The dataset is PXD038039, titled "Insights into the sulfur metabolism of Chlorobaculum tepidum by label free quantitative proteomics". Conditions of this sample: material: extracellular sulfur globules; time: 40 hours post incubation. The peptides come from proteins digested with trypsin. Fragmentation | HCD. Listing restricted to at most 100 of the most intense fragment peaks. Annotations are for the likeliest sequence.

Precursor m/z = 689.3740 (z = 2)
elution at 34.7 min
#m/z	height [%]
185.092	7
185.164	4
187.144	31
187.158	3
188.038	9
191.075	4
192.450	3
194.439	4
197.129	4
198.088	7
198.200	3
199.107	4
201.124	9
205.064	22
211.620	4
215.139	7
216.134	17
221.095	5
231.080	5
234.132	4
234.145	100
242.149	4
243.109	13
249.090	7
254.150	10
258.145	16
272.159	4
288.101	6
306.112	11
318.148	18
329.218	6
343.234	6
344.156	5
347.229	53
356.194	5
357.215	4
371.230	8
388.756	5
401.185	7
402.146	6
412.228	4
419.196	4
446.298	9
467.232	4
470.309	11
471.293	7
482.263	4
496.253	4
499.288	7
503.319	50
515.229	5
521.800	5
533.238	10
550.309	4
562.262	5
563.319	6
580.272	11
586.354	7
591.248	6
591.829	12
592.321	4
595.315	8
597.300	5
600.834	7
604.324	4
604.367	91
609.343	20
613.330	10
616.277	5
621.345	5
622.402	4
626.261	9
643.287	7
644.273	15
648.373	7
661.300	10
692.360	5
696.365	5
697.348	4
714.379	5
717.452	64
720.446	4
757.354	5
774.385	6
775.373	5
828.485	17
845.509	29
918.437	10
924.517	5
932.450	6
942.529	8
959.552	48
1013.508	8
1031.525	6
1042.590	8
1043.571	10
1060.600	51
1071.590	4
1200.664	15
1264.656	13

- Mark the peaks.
  y2 +SK	234.145
y3 +I	347.229
y4 +V	446.298
y5 +G	503.319
y6 +T	604.367
y7 +I	717.452
y8 +Q	845.509
y9 +N	959.552
y10 +T	1060.600
y11^2 +M[Oxidation]	604.324
y12 +G	1264.656
b3 +IGM[Oxidation]	318.148
b4 +T	419.196
b5 +N	533.238
b6 +Q	661.300
b7 +I	774.385
b9 +TG	932.450
b10 +V	1031.525
y2-18	216.134
y3-18	329.218
y6-18	586.354
y8-17	828.485
y9-17	942.529
y10-18	1042.590
y10-17	1043.571
y10-18^2	521.800
y11-18^2	595.315
y12-64	1200.664
b3-64	254.150
b4-18	401.185
b5-18	515.229
b6-64	597.300
b6-18	643.287
b6-17	644.273
b7-17	757.354
b10-18	1013.508
IT-28 internal	187.144
IT-18 internal	197.129
IS internal	201.124
GM[Oxidation] internal	205.064
IT internal	215.139
M[Oxidation]T-28 internal	221.095
M[Oxidation]T-18 internal	231.080
QI internal	242.149
NQ internal	243.109
M[Oxidation]T internal	249.090
TGV internal	258.145
ITG internal	272.159
GM[Oxidation]T-18 internal	288.101
GM[Oxidation]T internal	306.112
TNQ internal	344.156
NQI internal	356.194
GVIS internal	357.215
ITGV internal	371.230

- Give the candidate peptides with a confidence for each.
  IGM[Oxidation]TNQITGVISK
Chance of being right: 0.99

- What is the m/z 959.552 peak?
  The peak at m/z 959.552 is assigned to y9, which represents the last 9 residues (NQITGVISK), charge 1+.

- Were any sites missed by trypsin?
  None present.

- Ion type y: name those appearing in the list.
  y2, y3, y4, y5, y6, y7, y8, y9, y10, y11 and y12.

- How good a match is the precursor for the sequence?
  We calculate m/z 689.3740, so the error is +0.1 ppm.